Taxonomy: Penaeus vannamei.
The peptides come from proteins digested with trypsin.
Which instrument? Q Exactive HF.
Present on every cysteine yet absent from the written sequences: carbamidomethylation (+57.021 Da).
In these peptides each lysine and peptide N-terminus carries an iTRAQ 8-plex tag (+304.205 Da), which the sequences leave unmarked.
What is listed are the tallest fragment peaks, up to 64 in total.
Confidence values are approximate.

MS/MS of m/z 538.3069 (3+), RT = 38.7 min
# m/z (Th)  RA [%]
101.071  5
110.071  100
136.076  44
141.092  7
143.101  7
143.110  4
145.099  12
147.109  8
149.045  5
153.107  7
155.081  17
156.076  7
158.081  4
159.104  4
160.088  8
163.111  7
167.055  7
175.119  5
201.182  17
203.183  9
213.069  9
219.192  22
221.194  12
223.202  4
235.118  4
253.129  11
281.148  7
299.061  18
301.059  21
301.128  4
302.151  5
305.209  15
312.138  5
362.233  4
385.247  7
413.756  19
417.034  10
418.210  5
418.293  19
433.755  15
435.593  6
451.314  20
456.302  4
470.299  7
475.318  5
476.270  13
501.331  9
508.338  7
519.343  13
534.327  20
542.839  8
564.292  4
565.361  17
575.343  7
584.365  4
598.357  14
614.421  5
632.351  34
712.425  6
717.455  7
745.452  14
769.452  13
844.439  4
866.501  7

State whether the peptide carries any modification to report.
No, none to report.

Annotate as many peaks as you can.
m/z 281.148: y2
m/z 418.210: y3
m/z 844.439: y7
m/z 418.293: b1
m/z 519.343: b2
m/z 385.247: b4^2
m/z 413.756: b5^2
m/z 470.299: b6^2
m/z 534.327: b7^2
m/z 598.357: b8^2
m/z 501.331: b2-H2O
m/z 614.421: b3-H2O
m/z 101.071: imm Q
m/z 110.071: imm H
m/z 136.076: imm Y

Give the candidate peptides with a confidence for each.
1. LTLHGLQQHYV [very high, 99%]

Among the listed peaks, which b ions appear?
b1, b2, b4, b5, b6, b7 and b8.

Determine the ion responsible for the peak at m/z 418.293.
The m/z 418.293 peak is b1, meaning the first residue (L), charge 1+.